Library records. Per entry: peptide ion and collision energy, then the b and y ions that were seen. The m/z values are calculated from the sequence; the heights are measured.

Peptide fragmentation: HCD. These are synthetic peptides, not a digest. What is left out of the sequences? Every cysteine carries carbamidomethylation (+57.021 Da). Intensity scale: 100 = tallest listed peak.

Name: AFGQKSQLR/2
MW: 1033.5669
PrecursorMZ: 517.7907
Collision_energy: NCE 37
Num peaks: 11
175.1190 100 y_1
219.1128 45 b_2
276.1343 16 b_3
316.1979 13 y_5^2
408.7379 37 y_7^2
416.2616 12 y_3
482.2722 31 y_8^2
503.2936 92 y_4
631.3886 85 y_5
759.4471 19 y_6
816.4686 98 y_7

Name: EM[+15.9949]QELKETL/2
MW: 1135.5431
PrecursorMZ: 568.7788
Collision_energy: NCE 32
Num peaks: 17
132.1019 92 y_1
233.1496 94 y_2
277.0853 42 b_2
362.1922 8 y_3
405.1439 14 b_3
490.2871 100 y_4
503.2315 4 b_8^2
504.2575 8 y_8^2
534.1865 15 b_4
603.3712 59 y_5
647.2705 10 b_5
732.4138 33 y_6
775.3655 4 b_6
860.4724 37 y_7
904.4081 15 b_7
1005.4557 13 b_8
1007.5078 24 y_8

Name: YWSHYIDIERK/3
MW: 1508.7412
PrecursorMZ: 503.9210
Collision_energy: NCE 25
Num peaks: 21
147.1128 1 y_1
152.1106 1 y_2^2
273.1739 13 y_4^2
303.2139 3 y_2
330.6874 2 y_5^2
350.1499 12 b_2
369.1557 3 b_5^2
387.2294 1 y_6^2
432.2565 5 y_3
468.7611 4 y_7^2
483.2112 3 b_7^2
537.2905 12 y_8^2
545.3406 7 y_4
574.2408 4 b_4
580.8066 100 y_9^2
660.3675 16 y_5
673.8462 47 y_10^2
737.3042 4 b_5
773.4516 6 y_6
936.5149 7 y_7
965.4152 5 b_7

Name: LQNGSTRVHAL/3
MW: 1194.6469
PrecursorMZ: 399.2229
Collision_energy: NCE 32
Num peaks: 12
132.1019 71 y_1
203.1390 64 y_2
242.1499 54 b_2
340.1979 43 y_3
420.7379 34 y_8^2
477.7594 71 y_9^2
532.7834 89 b_10^2
541.7887 25 y_10^2
696.4152 41 y_6
783.4471 34 y_7
840.4686 100 y_8
954.5115 32 y_9

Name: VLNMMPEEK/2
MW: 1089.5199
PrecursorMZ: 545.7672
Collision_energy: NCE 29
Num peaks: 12
147.1128 9 y_1
213.1598 37 b_2
276.1554 10 y_2
327.2027 17 b_3
405.1980 2 y_3
458.2432 2 b_4
496.2330 3 y_8^2
502.2508 82 y_4
633.2913 31 y_5
764.3317 28 y_6
878.3746 100 y_7
991.4587 16 y_8

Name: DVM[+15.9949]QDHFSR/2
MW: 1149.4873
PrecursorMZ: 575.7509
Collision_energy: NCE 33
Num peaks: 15
175.1190 20 y_1
215.1026 47 b_2
262.1510 32 y_2
273.6428 8 y_4^2
331.1562 4 y_5^2
362.1380 25 b_3
395.1855 9 y_6^2
409.2194 44 y_3
468.7032 91 y_7^2
518.2375 25 y_8^2
546.2783 100 y_4
661.3052 75 y_5
742.2825 7 b_6
789.3638 99 y_6
936.3992 38 y_7

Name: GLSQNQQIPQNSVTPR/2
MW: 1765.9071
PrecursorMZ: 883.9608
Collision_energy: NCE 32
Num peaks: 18
171.1128 3 b_2
175.1190 2 y_1
258.1448 1 b_3
272.1717 10 y_2
373.2194 7 y_3
472.2878 1 y_4
500.2463 2 b_5
559.3198 4 y_5
628.3049 3 b_6
673.3628 3 y_6
756.3635 3 b_7
801.4213 2 y_7
869.4476 3 b_8
898.4741 100 y_8
1011.5582 14 y_9
1139.6167 9 y_10
1267.6753 4 y_11
1381.7183 4 y_12

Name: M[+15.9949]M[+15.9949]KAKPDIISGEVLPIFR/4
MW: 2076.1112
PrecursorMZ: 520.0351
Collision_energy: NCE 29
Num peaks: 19
175.1190 2 y_1
266.6657 31 y_4^2
295.0781 3 b_2
322.1874 6 y_2
323.2078 3 y_5^2
435.2714 7 y_3
474.2381 1 b_8^2
494.2101 1 b_4
530.7801 4 b_9^2
532.3242 100 y_4
574.2961 3 b_10^2
602.8069 5 b_11^2
622.3051 2 b_5
645.4083 6 y_5
667.3282 52 b_12^2
716.8624 39 b_13^2
773.4044 2 b_14^2
947.4689 1 b_8
1060.5530 1 b_9

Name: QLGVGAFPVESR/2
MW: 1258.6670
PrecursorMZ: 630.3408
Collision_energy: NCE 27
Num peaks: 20
175.1190 2 y_1
242.1499 33 b_2
262.1510 15 y_2
299.1714 21 b_3
367.6952 4 y_6^2
391.1936 5 y_3
398.2398 14 b_4
455.2613 2 b_5
490.2620 2 y_4
509.7694 2 y_10^2
526.2984 3 b_6
566.3115 1 y_11^2
587.3148 78 y_5
673.3668 3 b_7
734.3832 39 y_6
805.4203 17 y_7
862.4418 100 y_8
961.5101 10 y_9
1018.5316 58 y_10
1131.6157 3 y_11

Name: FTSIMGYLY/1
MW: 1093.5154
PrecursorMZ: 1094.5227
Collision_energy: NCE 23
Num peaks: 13
249.1234 2 b_2
295.1652 6 y_2
336.1554 4 b_3
449.2395 19 b_4
458.2286 4 y_3
515.2500 5 y_4
580.2800 30 b_5
637.3014 19 b_6
646.2905 56 y_5
759.3746 14 y_6
800.3647 100 b_7
846.4066 14 y_7
913.4488 90 b_8

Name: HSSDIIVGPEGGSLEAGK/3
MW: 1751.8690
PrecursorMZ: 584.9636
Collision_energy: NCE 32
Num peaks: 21
147.1128 2 y_1
204.1343 11 y_2
225.0982 12 b_2
275.1714 16 y_3
327.1663 3 b_6^2
404.2140 7 y_4
427.1572 24 b_4
472.7378 60 y_10^2
501.2485 20 y_11^2
517.2980 3 y_5
540.2413 83 b_5
604.3301 6 y_6
653.3253 100 b_6
661.3515 16 y_7
718.3730 63 y_8
752.3937 18 b_7
809.4152 16 b_8
847.4156 32 y_9
944.4683 33 y_10
1001.4898 42 y_11
1100.5582 8 y_12

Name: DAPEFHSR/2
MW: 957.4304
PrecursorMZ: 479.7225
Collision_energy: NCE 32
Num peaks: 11
175.1190 4 y_1
187.0713 6 b_2
262.1510 6 y_2
273.6428 3 y_4^2
338.1641 2 y_5^2
386.6905 100 y_6^2
399.2099 12 y_3
422.2090 4 y_7^2
546.2783 39 y_4
675.3209 27 y_5
772.3737 34 y_6

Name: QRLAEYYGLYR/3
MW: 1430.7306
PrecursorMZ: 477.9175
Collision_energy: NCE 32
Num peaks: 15
175.1190 13 y_1
226.1368 1 y_3^2
285.1670 3 b_2
299.6690 1 b_5^2
338.1823 16 y_2
398.2510 3 b_3
451.2664 10 y_3
469.2881 10 b_4
508.2878 100 y_4
598.3307 69 b_5
671.3511 43 y_5
761.3940 41 b_6
834.4145 10 y_6
963.4570 1 y_7
981.4789 4 b_8

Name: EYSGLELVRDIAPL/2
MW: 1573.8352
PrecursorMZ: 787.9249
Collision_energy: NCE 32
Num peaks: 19
229.1547 100 y_2
293.1132 4 b_2
300.1918 10 y_3
513.3031 1 y_9^2
550.2507 1 b_5
581.7906 1 b_10^2
641.8719 1 y_12^2
679.2933 1 b_6
684.4039 8 y_6
783.4723 9 y_7
896.5564 9 y_8
1025.5990 15 y_9
1047.5470 1 b_9
1138.6830 3 y_10
1162.5739 11 b_10
1195.7045 7 y_11
1275.6580 8 b_11
1282.7366 10 y_12
1346.6951 41 b_12